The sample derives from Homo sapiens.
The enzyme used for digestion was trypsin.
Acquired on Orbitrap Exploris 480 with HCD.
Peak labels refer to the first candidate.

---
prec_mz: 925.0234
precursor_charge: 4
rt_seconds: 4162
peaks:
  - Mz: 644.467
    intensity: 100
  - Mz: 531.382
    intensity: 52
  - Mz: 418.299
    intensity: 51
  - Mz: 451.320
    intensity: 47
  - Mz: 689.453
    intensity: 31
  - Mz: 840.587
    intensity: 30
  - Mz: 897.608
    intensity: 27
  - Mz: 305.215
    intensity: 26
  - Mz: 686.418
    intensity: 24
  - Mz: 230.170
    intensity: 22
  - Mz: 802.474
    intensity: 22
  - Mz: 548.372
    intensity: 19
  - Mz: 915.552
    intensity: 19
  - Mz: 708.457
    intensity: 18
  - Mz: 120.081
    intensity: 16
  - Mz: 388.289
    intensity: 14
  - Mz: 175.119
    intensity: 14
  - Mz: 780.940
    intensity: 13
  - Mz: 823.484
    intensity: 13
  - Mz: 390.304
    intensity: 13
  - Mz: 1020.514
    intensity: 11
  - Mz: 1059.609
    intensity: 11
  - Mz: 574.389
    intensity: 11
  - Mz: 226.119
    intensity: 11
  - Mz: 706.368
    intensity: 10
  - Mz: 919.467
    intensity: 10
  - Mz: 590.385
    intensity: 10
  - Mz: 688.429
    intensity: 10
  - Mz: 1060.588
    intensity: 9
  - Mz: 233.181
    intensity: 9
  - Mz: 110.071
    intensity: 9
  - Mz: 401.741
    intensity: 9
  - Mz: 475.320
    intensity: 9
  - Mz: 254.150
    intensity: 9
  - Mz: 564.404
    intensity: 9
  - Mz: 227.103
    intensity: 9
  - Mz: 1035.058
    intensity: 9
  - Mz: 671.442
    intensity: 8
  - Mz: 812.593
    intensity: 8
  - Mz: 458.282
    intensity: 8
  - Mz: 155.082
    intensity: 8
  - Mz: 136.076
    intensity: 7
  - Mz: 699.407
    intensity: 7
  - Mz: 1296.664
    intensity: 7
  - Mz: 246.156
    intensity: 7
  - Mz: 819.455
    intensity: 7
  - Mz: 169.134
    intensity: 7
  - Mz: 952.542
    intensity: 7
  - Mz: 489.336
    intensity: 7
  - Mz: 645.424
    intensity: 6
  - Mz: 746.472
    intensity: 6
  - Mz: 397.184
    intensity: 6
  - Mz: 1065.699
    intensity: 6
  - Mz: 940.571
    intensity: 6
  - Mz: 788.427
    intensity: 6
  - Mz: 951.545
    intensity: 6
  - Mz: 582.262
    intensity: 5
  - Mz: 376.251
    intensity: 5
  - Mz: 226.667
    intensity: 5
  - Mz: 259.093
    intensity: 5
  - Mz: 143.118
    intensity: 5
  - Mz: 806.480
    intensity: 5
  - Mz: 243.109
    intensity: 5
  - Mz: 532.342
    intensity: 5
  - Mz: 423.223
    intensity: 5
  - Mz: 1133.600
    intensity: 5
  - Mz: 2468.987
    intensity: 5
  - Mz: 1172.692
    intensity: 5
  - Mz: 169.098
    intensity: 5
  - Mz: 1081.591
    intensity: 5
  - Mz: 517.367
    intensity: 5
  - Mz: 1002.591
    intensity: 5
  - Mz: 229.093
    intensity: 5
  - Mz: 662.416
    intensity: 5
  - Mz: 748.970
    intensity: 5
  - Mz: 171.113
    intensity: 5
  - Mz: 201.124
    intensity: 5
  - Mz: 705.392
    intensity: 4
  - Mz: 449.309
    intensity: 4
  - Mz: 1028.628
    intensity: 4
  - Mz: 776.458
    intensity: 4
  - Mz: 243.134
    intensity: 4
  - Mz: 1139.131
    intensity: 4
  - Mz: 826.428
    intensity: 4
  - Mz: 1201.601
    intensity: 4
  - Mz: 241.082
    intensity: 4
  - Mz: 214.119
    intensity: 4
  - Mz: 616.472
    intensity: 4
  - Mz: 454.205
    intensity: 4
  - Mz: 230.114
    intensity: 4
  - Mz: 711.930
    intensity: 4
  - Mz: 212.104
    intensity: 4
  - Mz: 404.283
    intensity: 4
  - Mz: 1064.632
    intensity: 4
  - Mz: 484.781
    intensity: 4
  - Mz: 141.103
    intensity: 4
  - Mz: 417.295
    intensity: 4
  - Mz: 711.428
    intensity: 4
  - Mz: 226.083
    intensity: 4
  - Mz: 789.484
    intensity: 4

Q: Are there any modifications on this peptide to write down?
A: Yes, modified as follows: a TMTpro tag on the N-terminus, a TMTpro tag on K19 and a TMTpro tag on K26.

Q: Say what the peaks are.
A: y(1) = 451.320, y(2) = 564.404, y(4) = 708.457, y(5) = 823.484, y(6) = 951.545, y(7) = 1064.632, y(8)^2 = 748.970, y(9)^2 = 806.480, b(1) = 418.299, b(2) = 531.382, b(3) = 644.467, b(5) = 840.587, b(6) = 897.608, b(8) = 1065.699, a(1) = 390.304, a(3) = 616.472, a(5) = 812.593, int GPA = 226.119, int GGN = 229.093, int PVG = 254.150, int PAGGN = 397.184, int DK(tmtpro)LQ = 789.484, imm Y = 136.076, whole tag = 305.215, y(6) isotope = 952.542

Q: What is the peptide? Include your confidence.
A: (tmtpro)-LILPVGPAGGNQMLEQYDK(tmtpro)LQDGSIK(tmtpro), 99%

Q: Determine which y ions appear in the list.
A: y1, y2, y4, y5, y6, y7, y8 and y9.

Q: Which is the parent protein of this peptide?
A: Protein-L-isoaspartate(D-aspartate) O-methyltransferase (PCMT1, P22061), residues 179 to 204.

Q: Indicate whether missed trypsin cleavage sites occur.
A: Cleavage was missed after K19, for a total of 1.